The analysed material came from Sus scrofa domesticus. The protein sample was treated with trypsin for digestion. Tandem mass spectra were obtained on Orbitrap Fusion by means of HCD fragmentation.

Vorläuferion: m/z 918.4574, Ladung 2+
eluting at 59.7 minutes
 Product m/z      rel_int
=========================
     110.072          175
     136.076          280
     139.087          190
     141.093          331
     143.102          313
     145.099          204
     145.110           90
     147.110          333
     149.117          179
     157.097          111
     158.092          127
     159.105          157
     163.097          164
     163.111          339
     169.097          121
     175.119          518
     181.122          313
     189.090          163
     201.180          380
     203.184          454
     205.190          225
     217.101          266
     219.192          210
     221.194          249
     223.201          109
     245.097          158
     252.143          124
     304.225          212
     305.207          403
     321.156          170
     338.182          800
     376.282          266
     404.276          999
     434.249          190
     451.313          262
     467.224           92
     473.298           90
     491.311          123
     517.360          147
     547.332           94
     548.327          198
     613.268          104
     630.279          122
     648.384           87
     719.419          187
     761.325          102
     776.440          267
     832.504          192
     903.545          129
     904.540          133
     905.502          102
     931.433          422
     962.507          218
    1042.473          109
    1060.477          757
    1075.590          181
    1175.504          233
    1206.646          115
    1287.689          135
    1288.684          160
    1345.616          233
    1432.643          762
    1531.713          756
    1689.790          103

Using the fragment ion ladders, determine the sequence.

The precursor appears at m/z 918.4574 with charge 2+; its neutral mass is 1834.900 Da.

y series (read from the C-terminus; start 19.018, water plus a proton):
y1 175.119: +156.101 = R
y2 338.182: +163.063 = Y
y3 467.224: +129.042 = E
y4 630.279: +163.055 = Y
y5 761.325: +131.046 = M
y7 931.433: +170.108 = maybe A + V, or G + L/I; order not shown
y8 1060.477: +129.044 = E
y9 1175.504: +115.027 = D
y11 1345.616: +170.112 = maybe A + V, or G + L/I; order not shown
y12 1432.643: +87.027 = S
Delta mass, final y ion to intact peptide (MH+): 403.26 = V with the terminal +304.21

b ions read from the N-terminal end; the starting point is a proton (1.007):
b1 404.276: +403.269 = V with the terminal +304.21
b2 491.311: +87.035 = S
b3 548.327: +57.016 = G
b5 776.440: +228.113 = maybe D + L/I, or E + V, or M + P; order not shown
b6 905.502: +129.062 = E
b7 962.507: +57.005 = G
b8 1075.590: +113.083 = L/I
b9 1206.646: +131.056 = M

From b 548.327, y 1175.504 and the neutral mass: 113.08 = L/I

Matched peptide: [iTRAQ8plex]-VSGLDEGLMYEYR. Calculated mass: 1834.908 Da. The mass differences alone cannot distinguish L from I.

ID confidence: 0.99
Ion assignments:
y1	175.119
y2	338.182
y3	467.224
y4	630.279
y5	761.325
y7	931.433
y8	1060.477
y9	1175.504
y11	1345.616
y12	1432.643
b1	404.276
b2	491.311
b3	548.327
b5	776.440
b6	905.502
b7	962.507
b8	1075.590
b9	1206.646
y1-NH3	158.092
y2-NH3	321.156
y4-NH3	613.268
y8-H2O	1042.473
b2-H2O	473.298
a1	376.282
Y immonium	136.076